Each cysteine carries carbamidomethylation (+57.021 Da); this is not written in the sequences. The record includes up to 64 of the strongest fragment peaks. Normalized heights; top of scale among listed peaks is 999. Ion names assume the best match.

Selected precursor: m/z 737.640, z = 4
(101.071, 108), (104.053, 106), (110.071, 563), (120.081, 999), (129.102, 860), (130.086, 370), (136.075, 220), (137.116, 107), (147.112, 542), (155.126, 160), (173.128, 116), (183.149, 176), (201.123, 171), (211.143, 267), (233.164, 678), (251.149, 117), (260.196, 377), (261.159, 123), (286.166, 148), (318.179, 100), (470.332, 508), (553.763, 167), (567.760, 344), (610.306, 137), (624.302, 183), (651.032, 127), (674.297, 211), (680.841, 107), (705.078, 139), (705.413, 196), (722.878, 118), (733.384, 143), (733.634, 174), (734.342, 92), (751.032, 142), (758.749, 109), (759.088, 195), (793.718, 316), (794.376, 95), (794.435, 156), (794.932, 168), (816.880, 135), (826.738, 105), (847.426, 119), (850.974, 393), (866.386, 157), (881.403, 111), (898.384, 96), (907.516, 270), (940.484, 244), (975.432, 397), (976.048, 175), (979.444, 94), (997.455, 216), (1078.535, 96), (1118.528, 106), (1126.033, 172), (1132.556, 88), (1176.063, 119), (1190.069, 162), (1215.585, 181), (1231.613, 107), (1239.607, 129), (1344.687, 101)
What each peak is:
- Imm-Q, 101.071
- Imm-H, 110.071
- Imm-F, 120.081
- y1-18, 129.102
- y1-17, 130.086
- y1, 147.112
- int(PL-28), 183.149
- int(PL), 211.143
- int(LF-28), 233.164
- int(HL), 251.149
- y2, 260.196
- int(LF), 261.159
- y4, 470.332
- b10^2, 567.760
- b11^2, 624.302
- y16^3, 651.032
- b6, 674.297
- b12^2, 680.841
- parent-17^4, 733.384
- parent-17^4+i, 733.634
- b19^3, 751.032
- y19^3, 758.749
- y19^3+i, 759.088
- b20^3, 793.718
- y13^2, 794.435
- y13^2+i, 794.932
- b21^3, 826.738
- y14^2, 850.974
- b8, 898.384
- y15^2, 907.516
- y24^3, 940.484
- y16^2, 976.048
- b9-18, 979.444
- b9, 997.455
- b20^2, 1190.069
- b21^2, 1239.607
- b23^2, 1344.687
Peptide: KSDVEDHSVHLLFSANRWEQVPLIK
Probability: 99%
Also possible: none close
Modified residues: none | Formula: C133H207N37O39 | Theoretical neutral mass: 2946.5352 Da | Protein: Thymidylate kinase (DTYMK, P23919) | Position in protein: 60-84

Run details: The sample is from Homo sapiens. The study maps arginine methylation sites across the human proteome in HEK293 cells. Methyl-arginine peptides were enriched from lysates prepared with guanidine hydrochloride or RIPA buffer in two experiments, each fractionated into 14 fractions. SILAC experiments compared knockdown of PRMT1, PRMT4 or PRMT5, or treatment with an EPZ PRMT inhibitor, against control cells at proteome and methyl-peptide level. The sample: strain: HEK293; material: cells; extract: total proteome; method: SILAC labelling; fraction: 11. The digest was prepared with trypsin. Ion dissociation was performed by HCD.